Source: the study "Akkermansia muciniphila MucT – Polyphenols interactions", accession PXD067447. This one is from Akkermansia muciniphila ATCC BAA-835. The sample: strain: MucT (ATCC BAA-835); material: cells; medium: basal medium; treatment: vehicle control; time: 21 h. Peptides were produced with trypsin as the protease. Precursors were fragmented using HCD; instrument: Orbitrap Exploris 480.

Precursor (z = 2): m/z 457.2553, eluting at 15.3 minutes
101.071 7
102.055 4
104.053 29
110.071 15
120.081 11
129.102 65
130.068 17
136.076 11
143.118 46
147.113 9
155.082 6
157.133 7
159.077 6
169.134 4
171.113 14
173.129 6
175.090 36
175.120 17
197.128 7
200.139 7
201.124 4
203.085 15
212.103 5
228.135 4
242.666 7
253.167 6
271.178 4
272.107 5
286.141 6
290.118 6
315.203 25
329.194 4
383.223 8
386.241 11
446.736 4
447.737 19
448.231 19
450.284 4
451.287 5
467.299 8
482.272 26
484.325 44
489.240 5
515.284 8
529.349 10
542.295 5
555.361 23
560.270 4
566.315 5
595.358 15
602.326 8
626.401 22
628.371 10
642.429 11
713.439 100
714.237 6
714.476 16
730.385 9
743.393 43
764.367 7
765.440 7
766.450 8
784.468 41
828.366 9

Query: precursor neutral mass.
The m/z less the proton mass (1.00728), all multiplied by 2, is 912.496 Da.

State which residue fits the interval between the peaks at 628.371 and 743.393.
The residue mass of aspartate (D) is 115.027, which matches the gap of 115.022.

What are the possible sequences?
AVDLEAPAK
ID confidence: very strong

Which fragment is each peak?
- 129.102: y1-H2O
- 143.118: a2
- 743.393: y7
- 315.203: y3
- 171.113: b2
- 386.241: y4
- 628.371: y6
- 147.113: y1
- 515.284: y5
- 200.139: y2-H2O
- 286.141: b3
- 102.055: E immonium
- 201.124: y2-NH3

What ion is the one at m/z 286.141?
m/z 286.141 is identified as b3, representing the first 3 residues (AVD), charge 1+.

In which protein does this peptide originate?
Molecular chaperone DnaK (CXU09_00410, A0AAP8NNC5), residues 32 to 40 (shared; other genes: 1).